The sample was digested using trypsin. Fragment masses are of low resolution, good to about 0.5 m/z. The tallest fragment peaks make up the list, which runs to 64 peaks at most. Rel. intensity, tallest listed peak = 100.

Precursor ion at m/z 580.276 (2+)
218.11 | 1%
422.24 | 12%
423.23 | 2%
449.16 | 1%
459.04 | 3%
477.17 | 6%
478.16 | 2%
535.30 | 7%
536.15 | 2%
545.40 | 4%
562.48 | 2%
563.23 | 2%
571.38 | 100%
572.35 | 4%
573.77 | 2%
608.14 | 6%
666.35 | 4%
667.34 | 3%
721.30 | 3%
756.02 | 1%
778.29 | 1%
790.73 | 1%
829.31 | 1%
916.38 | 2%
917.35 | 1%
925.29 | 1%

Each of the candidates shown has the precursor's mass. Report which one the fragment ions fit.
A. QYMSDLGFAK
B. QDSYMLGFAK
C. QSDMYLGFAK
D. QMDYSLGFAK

B, peptide QDSYMLGFAK.

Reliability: confident, 99%
Assigned peaks:
parent-H2O²⁺	571.38
y4	422.24
y5	535.30
b5-NH3	608.14
b4-NH3	477.17
y6	666.35
b6-NH3	721.30
y4 13C	423.23
y8	916.38
y5 13C	536.15
b4-NH3 13C	478.16
b7-NH3	778.29
y8 13C	917.35
y2	218.11